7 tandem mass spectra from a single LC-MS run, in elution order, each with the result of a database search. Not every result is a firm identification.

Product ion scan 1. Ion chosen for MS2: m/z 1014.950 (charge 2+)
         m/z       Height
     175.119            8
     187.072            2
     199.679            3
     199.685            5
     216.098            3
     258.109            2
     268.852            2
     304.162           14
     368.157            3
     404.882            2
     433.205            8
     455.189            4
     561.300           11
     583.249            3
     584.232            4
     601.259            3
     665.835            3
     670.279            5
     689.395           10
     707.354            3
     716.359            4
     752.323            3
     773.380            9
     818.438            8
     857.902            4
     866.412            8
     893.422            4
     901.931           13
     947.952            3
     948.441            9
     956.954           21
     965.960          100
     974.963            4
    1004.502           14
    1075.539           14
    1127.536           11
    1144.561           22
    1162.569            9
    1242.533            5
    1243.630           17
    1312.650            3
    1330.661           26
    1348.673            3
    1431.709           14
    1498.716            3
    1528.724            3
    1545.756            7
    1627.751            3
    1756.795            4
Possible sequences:
1. GAAGENTSVS(+79.97)AGEEKKEER (0.75)
2. GAAGENTS(+79.97)VSAGEEKKEER (0.25)
Positional isomers that this scan does not fully resolve.
Fragment matches, taking the likeliest candidate: 175.119 = y1; 187.072 = internal-GE; 216.098 = internal-NT; 258.109 = internal-AGE; 304.162 = y2; 368.157 = b5-H2O; 433.205 = y3; 561.300 = y4; 583.249 = b7-H2O; 584.232 = b7-NH3; 601.259 = b7; 665.835 = y12-H3PO4 2+; 670.279 = b8-H2O; 689.395 = y5; 716.359 = y13-H3PO4 2+; 773.380 = y14-H3PO4 2+; 818.438 = y6; 866.412 = y16-H3PO4 2+; 901.931 = y17-H3PO4 2+; 965.960 = prec-H3PO4 2+; 1004.502 = y8; 1075.539 = y9; 1144.561 = y10-H3PO4; 1242.533 = y10; 1243.630 = y11-H3PO4; 1330.661 = y12-H3PO4; 1431.709 = y13-H3PO4; 1498.716 = b16-H3PO4; 1545.756 = y14-H3PO4; 1627.751 = b17-H3PO4; 1756.795 = b18-H3PO4

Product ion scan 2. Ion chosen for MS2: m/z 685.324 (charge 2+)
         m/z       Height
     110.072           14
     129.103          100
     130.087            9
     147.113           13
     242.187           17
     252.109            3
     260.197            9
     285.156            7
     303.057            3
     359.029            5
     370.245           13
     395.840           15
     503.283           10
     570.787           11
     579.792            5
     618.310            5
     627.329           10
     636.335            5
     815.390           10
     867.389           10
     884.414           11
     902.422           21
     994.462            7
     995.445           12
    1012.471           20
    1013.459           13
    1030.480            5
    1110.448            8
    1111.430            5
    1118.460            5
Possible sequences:
1. IKQSS(+79.97)QDNELK (0.85)
2. IKQS(+79.97)SQDNELK (0.10)
Positional isomers that this scan does not fully resolve.
Fragment matches, taking the likeliest candidate: 129.103 = y1-H2O; 130.087 = y1-NH3; 147.113 = y1; 242.187 = b2; 260.197 = y2; 370.245 = b3; 503.283 = y4; 579.792 = y10-H3PO4 2+; 618.310 = y5; 636.335 = prec-H3PO4 2+; 815.390 = y7-H3PO4; 902.422 = y8-H3PO4; 1012.471 = b9-H3PO4; 1030.480 = y9-H3PO4; 1110.448 = b9; 1111.430 = y9-NH3

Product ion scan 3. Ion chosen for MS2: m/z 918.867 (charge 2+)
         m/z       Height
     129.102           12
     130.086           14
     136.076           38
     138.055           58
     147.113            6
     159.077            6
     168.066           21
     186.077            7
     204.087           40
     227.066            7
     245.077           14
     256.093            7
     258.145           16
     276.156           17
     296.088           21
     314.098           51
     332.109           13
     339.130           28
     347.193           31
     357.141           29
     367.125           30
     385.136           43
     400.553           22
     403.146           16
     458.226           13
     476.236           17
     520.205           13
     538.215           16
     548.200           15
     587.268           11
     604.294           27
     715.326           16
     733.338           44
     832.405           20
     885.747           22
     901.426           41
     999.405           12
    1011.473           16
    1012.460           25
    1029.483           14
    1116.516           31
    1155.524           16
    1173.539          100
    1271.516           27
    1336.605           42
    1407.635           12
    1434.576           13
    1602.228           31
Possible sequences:
1. EDSAYGSQS(+79.97)VEQEAEK (0.99)
Fragment matches: 129.102 = y1-H2O; 130.086 = y1-NH3; 136.076 = immonium Y; 147.113 = y1; 159.077 = internal-SA; 227.066 = b2-H2O; 245.077 = b2; 258.145 = y2-H2O; 276.156 = y2; 314.098 = b3-H2O; 332.109 = b3; 347.193 = y3; 385.136 = b4-H2O; 403.146 = b4; 458.226 = y4-H2O; 476.236 = y4; 548.200 = b5-H2O; 587.268 = y5-NH3; 604.294 = y5; 715.326 = y6-H2O; 733.338 = y6; 832.405 = y7; 901.426 = y8-H3PO4; 999.405 = y8; 1029.483 = y9-H3PO4; 1116.516 = y10-H3PO4; 1173.539 = y11-H3PO4; 1271.516 = y11; 1336.605 = y12-H3PO4; 1407.635 = y13-H3PO4; 1434.576 = y12

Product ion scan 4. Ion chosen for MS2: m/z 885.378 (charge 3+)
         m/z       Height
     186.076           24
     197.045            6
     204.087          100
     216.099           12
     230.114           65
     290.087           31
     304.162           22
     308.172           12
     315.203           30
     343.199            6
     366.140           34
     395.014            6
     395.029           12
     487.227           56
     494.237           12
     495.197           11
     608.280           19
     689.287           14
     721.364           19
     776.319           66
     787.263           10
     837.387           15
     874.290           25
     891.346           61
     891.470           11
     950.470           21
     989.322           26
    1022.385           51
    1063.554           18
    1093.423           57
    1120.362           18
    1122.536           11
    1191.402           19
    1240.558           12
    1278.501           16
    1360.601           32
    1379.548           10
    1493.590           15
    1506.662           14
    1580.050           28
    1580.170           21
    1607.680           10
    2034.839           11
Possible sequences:
1. TAGINADGHLINTGQAMDSSDNS(+79.97)ER (0.99)
Fragment matches: 216.099 = internal-NT; 230.114 = b3; 304.162 = y2; 308.172 = internal-GHL; 315.203 = a4; 343.199 = b4; 487.227 = y4-H3PO4; 689.287 = y6-H3PO4; 776.319 = y7-H3PO4; 787.263 = y6; 837.387 = b9; 874.290 = y7; 891.346 = y8-H3PO4; 950.470 = b10; 989.322 = y8; 1022.385 = y9-H3PO4; 1063.554 = b11; 1093.423 = y10-H3PO4; 1120.362 = y9; 1191.402 = y10; 1278.501 = y12-H3PO4; 1379.548 = y13-H3PO4; 1493.590 = y14-H3PO4

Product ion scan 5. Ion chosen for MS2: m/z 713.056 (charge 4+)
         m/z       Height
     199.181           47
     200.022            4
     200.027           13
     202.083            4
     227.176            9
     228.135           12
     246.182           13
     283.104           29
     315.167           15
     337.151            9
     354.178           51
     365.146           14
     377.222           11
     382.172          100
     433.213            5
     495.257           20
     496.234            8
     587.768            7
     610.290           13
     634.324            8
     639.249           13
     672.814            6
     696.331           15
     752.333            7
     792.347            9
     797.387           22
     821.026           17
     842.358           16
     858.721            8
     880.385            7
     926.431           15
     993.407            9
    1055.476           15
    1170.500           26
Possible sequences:
1. LLDDRHDS(+79.97)GLDSM(+15.99)KDEEYEQMVK (0.95)
Fragment matches: 199.181 = a2; 227.176 = b2; 246.182 = y2; 377.222 = y3; 433.213 = b7 2+; 496.234 = b9-H3PO4 2+; 610.290 = b11-H3PO4 2+; 634.324 = y5; 797.387 = y6; 926.431 = y7; 1055.476 = y8; 1170.500 = y9

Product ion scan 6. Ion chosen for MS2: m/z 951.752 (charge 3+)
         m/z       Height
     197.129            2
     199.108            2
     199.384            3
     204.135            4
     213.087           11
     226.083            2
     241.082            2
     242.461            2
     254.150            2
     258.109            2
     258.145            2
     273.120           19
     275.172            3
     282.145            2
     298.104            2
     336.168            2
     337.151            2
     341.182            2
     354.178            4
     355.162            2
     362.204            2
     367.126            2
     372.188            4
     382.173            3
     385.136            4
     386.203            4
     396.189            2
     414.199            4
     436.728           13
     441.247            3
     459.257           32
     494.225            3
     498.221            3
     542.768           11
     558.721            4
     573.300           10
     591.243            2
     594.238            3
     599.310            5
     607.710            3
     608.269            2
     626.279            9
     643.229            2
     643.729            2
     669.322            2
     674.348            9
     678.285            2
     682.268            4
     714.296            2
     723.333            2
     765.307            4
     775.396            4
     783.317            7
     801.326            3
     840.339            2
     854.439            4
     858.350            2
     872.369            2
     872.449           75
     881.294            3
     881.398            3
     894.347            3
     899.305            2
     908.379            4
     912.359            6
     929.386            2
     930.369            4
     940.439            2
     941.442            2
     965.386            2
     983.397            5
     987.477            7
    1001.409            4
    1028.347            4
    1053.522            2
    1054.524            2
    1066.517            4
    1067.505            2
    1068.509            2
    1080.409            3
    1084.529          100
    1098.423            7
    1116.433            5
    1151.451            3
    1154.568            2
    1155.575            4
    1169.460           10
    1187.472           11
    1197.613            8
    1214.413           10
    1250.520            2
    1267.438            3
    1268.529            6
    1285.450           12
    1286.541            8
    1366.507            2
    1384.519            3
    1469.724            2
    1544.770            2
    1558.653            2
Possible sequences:
1. EEGS(+79.97)LSDTEADAVSGQLPDPTTNPSAGK (0.50)
2. EEGSLS(+79.97)DTEADAVSGQLPDPTTNPSAGK (0.45)
Positional isomers that this scan does not fully resolve.
Fragment matches, taking the likeliest candidate: 199.108 = internal-PT; 204.135 = y2; 213.087 = internal-PD; 241.082 = b2-H2O; 258.109 = internal-ADA; 258.145 = y3-NH3; 273.120 = internal-SGQ; 275.172 = y3; 298.104 = b3-H2O; 362.204 = y4; 372.188 = internal-VSGQ; 385.136 = b4-H3PO4; 386.203 = internal-SGQL; 414.199 = internal-PTTN; 436.728 = y9 2+; 441.247 = y5-H2O; 459.257 = y5; 498.221 = b5-H3PO4; 542.768 = y11 2+; 573.300 = y6; 599.310 = y12 2+; 626.279 = internal-PDPTTN; 674.348 = y7; 775.396 = y8; 801.326 = b8-H3PO4; 854.439 = y9-H2O; 872.449 = y9; 881.294 = b8-H2O; 899.305 = b8; 930.369 = b9-H3PO4; 987.477 = y10; 1001.409 = b10-H3PO4; 1028.347 = b9; 1066.517 = y11-H2O; 1067.505 = y11-NH3; 1068.509 = y11-NH3 isotope; 1084.529 = y11; 1116.433 = b11-H3PO4; 1187.472 = b12-H3PO4; 1197.613 = y12; 1214.413 = b11; 1267.438 = b12-H2O; 1285.450 = b12; 1286.541 = b13-H3PO4; 1366.507 = b13-H2O; 1384.519 = b13; 1469.724 = y15; 1558.653 = b16-H3PO4

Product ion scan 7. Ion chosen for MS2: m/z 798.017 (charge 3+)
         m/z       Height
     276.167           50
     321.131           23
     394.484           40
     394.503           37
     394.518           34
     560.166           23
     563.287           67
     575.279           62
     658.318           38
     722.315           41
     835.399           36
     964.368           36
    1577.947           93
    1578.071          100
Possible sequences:
1. LQLS(+79.97)DEESVFEEALM(+15.99)SPDTR (0.35)
2. LQLSDEES(+79.97)VFEEALM(+15.99)SPDTR (0.25)
Positional isomers that this scan does not fully resolve.
Fragment matches, taking the likeliest candidate: 276.167 = y2; 575.279 = y5; 658.318 = y6-CH4SO; 722.315 = y6; 835.399 = y7; 964.368 = b8-H2O

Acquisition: Sampled organism(s): Homo sapiens. Recorded for this sample: strain: U2OS; material: cells; genotype: stable HA-RelA expression; treatment: etoposide; dose: 50 µM; time: 120 min; medium: DMEM with 10% FBS; extract: anti-HA RelA immunoprecipitation, TiO2 phosphopeptide enrichment. Proteolytic enzyme: trypsin. Fragmentation by HCD; spectra measured on Q Exactive HF.